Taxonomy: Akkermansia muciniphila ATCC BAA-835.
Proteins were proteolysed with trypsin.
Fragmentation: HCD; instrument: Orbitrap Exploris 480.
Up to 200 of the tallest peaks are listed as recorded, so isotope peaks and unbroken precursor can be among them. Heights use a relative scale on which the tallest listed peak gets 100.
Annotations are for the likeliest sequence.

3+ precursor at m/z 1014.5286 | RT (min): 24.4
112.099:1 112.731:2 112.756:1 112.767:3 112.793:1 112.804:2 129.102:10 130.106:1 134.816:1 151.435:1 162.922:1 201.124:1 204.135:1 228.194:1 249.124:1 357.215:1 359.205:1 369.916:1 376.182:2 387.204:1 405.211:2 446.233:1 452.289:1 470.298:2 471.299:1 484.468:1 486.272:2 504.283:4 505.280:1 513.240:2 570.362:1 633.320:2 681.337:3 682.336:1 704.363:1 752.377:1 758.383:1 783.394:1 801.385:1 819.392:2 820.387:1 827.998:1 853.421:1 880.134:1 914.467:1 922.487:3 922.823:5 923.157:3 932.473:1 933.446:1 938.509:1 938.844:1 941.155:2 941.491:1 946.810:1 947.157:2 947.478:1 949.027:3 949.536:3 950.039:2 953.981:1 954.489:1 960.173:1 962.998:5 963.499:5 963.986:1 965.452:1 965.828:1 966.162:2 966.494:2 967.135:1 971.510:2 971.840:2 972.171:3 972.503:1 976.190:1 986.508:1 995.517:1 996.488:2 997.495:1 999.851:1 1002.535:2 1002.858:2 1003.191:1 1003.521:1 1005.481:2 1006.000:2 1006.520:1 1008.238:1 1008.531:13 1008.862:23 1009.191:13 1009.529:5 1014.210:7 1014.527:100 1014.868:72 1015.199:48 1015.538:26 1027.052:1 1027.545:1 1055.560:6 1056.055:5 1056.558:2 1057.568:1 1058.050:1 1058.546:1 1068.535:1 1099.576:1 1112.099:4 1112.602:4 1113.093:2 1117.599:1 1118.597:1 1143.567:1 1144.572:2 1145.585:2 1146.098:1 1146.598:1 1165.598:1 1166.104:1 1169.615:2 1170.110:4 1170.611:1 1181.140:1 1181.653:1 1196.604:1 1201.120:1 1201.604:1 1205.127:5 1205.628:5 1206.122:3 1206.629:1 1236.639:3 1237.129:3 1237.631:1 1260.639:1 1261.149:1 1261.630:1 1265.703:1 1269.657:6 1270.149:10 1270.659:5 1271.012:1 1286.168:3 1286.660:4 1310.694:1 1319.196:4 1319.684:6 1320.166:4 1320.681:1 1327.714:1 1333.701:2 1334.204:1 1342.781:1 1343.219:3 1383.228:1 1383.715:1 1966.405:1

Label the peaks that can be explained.
204.135  y2
376.182  y4
513.240  y5
681.337  y7
752.377  y8
853.421  y9
1196.604  y12
758.383  y14^2+
914.467  y17^2+
962.998  y18^2+
1027.052  y19^2+
1055.560  y20^2+
1112.099  y21^2+
1169.615  y22^2+
1205.127  y23^2+
1269.657  y24^2+
1319.196  y25^2+
1383.228  y26^2+
922.487  y26^3+
971.510  y27^3+
405.211  b3
504.283  b4
633.320  b5
704.363  b6
819.392  b7
932.473  b8
1117.599  b10
1145.585  b20^2+
1181.140  b21^2+
1333.701  b24^2+
129.102  y1-H2O
953.981  y18-H2O^2+
1260.639  y24-H2O^2+
1310.694  y25-NH3^2+
387.204  b3-H2O
486.272  b4-H2O
801.385  b7-H2O
1099.576  b10-H2O
249.124  a2
1008.531  prec-H2O^3+
1014.527  prec^3+
357.215  int. KVE
130.106  y1-H2O isotope
682.336  y7 isotope
922.823  y26^3+ isotope
923.157  y26^3+ 2nd isotope
954.489  y18-H2O^2+ isotope
963.499  y18^2+ isotope
971.840  y27^3+ isotope
972.171  y27^3+ 2nd isotope
972.503  y27^3+ 3rd isotope
1008.862  prec-H2O^3+ isotope
1009.191  prec-H2O^3+ 2nd isotope
1009.529  prec-H2O^3+ 3rd isotope
1014.868  prec^3+ isotope
1015.199  prec^3+ 2nd isotope
1015.538  prec^3+ 3rd isotope
1027.545  y19^2+ isotope
1056.055  y20^2+ isotope
1056.558  y20^2+ 2nd isotope
1112.602  y21^2+ isotope
1118.597  b10 isotope
1170.110  y22^2+ isotope
1170.611  y22^2+ 2nd isotope
1205.628  y23^2+ isotope
1206.122  y23^2+ 2nd isotope
1206.629  y23^2+ 3rd isotope
1261.149  y24-H2O^2+ isotope
1270.149  y24^2+ isotope
1270.659  y24^2+ 2nd isotope
1334.204  b24^2+ isotope

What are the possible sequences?
* EFKVEADIGKPQIAYRETITAPAHGDGK [99%]